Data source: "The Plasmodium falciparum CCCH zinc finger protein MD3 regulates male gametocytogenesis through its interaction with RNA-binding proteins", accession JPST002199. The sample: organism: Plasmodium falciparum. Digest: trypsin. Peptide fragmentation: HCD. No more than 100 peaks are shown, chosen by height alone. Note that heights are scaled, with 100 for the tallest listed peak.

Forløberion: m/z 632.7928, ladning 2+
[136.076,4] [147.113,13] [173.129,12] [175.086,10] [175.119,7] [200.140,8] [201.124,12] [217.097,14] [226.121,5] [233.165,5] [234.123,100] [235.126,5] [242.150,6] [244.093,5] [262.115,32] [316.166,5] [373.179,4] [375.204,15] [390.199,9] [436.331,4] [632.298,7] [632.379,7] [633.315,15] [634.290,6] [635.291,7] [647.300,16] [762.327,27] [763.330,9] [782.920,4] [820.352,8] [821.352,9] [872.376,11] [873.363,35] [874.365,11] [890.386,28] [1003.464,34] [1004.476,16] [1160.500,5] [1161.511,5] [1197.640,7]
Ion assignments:
y1 147.113
a2 234.123
a2 isotope 235.126
internal IQ 242.150
internal QD 244.093
b2 262.115
b3 375.204
y3 390.199
y5 647.300
y6 762.327
y6 isotope 763.330
y7-18 872.376
y7-17 873.363
y7-17 isotope 874.365
y7 890.386
Suggested sequence: NFIQDEQQDK
Probability correct: 0.99
Close rivals: none close
Modified residues: none | Chemical formula: C53H81N15O21 | Monoisotopic mass: 1263.5731 Da | Precursor error: -1.7 ppm | Backbone bonds with an ion: 6 of 9 | Precursor neutral mass: 1263.571 Da | Order not shown by the fragments: N1-F2, E6-Q7, Q8-D9